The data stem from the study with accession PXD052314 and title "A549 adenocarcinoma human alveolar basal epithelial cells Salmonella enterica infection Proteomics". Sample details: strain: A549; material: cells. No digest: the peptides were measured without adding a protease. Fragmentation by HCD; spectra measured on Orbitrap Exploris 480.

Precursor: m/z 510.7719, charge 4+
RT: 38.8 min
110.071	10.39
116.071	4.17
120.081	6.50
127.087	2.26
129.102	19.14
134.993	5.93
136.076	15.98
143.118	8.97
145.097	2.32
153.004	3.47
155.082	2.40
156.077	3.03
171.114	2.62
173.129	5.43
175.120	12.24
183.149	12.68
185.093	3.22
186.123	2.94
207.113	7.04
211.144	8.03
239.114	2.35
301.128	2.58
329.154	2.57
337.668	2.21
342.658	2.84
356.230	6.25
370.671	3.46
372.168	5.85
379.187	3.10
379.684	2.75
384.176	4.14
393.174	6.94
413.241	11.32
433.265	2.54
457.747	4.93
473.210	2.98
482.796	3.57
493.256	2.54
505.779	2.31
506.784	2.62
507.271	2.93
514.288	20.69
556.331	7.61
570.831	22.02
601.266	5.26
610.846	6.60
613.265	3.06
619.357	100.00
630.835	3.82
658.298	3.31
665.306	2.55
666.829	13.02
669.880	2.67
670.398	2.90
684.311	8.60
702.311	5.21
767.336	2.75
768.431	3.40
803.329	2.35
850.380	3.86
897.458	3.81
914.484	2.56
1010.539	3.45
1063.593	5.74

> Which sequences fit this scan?
1. AYHTQTTPLIEYYRKR (99%)

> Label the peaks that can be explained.
110.071 = imm(H) | 136.076 = imm(Y) | 175.120 = y1 | 183.149 = int PL-CO | 207.113 = a2 | 211.144 = int PL | 239.114 = int HT | 301.128 = int YH | 342.658 = b6-H2O++ | 372.168 = b3 | 413.241 = y9+++ | 457.747 = y6++ | 473.210 = b4 | 505.779 = y7-NH3++ | 514.288 = y7++ | 570.831 = y8++ | 610.846 = y9-NH3++ | 619.357 = y9++ | 669.880 = y10++ | 684.311 = b6-H2O | 897.458 = y6-NH3 | 914.484 = y6 | 1010.539 = y7-NH3

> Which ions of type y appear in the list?
y1, y6, y7, y8, y9 and y10.

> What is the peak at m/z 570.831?
mz=570.831; ion=y8++; description=the last 8 residues (LIEYYRKR), charge 2+

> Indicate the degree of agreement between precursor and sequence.
We calculate m/z 510.7720, so the error is -0.2 ppm.